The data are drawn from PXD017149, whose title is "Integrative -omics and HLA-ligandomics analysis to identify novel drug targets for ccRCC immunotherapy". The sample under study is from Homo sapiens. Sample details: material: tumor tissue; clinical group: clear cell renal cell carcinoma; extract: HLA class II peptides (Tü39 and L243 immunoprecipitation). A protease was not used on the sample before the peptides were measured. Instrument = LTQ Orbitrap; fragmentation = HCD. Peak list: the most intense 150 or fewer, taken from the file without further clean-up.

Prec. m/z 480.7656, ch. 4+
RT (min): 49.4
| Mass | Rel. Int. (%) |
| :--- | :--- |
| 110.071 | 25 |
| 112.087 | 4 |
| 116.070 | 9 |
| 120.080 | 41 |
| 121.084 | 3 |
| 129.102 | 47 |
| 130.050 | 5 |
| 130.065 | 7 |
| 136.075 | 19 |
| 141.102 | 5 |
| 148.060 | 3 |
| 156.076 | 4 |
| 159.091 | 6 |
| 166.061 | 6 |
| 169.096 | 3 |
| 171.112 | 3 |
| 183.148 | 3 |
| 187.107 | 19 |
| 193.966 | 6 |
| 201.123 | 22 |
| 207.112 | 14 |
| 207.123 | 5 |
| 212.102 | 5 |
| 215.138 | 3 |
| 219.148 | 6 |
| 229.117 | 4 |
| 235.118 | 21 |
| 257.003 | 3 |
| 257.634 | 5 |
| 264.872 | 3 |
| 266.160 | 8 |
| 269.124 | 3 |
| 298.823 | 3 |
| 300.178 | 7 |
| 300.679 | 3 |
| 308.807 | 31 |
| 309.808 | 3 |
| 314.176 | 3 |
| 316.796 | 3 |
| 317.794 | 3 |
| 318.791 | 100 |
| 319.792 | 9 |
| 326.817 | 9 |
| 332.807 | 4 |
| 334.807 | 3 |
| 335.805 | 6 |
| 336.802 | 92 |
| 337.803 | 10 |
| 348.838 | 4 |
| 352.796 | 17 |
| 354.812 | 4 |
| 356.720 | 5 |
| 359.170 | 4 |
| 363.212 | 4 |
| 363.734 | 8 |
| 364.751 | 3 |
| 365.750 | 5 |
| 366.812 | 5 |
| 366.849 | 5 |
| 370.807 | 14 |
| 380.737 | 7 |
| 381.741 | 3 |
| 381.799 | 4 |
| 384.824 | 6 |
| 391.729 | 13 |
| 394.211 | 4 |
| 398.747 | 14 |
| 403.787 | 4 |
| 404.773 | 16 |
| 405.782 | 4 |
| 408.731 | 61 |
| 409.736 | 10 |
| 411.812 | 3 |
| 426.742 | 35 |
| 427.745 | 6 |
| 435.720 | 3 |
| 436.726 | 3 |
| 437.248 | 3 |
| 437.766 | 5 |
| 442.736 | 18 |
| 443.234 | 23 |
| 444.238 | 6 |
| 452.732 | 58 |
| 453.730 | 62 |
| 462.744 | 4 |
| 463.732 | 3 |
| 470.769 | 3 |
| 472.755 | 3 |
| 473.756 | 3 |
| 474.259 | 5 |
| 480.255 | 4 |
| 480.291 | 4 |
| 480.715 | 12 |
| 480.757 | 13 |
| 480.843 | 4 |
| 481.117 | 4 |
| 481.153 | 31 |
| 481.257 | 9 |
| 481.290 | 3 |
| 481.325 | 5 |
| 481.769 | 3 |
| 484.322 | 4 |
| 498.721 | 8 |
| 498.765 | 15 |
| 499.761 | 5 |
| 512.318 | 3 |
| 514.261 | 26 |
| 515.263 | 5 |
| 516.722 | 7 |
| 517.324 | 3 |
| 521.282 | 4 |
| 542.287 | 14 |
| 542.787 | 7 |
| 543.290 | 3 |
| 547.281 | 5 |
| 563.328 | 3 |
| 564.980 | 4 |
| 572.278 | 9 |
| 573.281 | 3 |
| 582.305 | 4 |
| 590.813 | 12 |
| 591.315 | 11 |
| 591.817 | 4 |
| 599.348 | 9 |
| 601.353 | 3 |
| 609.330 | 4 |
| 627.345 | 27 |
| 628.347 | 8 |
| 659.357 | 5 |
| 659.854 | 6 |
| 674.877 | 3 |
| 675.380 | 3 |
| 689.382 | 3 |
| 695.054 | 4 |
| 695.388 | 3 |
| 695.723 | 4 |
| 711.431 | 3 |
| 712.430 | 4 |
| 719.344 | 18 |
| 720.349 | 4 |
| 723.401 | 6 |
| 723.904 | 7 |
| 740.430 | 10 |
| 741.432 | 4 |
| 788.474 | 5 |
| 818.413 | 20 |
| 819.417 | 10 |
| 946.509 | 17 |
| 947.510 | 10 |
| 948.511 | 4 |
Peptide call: DLERLLPHKVFEGNRP
Estimated probability: 99%
Elemental formula: C86H138N26O24
Precursor error: -2.3 ppm
Intensity explained: 27%
Backbone bonds with an ion: 11 of 15
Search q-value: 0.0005
Species: Homo sapiens
Order taken from the database: D1-L2, E3-R4, G13-R15
Fragment annotation:
  116.070 y1 +P
  443.234 y4 +GNR
  572.278 y5 +E
  719.344 y6 +F
  818.413 y7 +V
  946.509 y8 +K
  542.287 y9++ +H
  590.813 y10++ +P
  394.211 y10+++
  229.117 b2 +DL
  514.261 b4 +ER
  257.634 b4++
  627.345 b5 +L
  314.176 b5++
  740.430 b6 +L
  601.353 b10++
  582.305 y10-NH3++
  609.330 b5-H2O
  723.401 b6-NH3
  201.123 a2
  599.348 a5
  712.430 a6
  363.212 int(PHK)
  512.318 int(LERL)
  110.071 H immonium
  112.087 R-NH3 immonium
  120.080 F immonium
  121.084 F immonium isotope
  444.238 y4 isotope
  515.263 b4 isotope
  542.787 y9++ isotope
  543.290 y9++ 2nd isotope
  573.281 y5 isotope
  591.315 y10++ isotope
  591.817 y10++ 2nd isotope
  628.347 b5 isotope
  720.349 y6 isotope
  741.432 b6 isotope
  819.417 y7 isotope
  947.510 y8 isotope
  948.511 y8 2nd isotope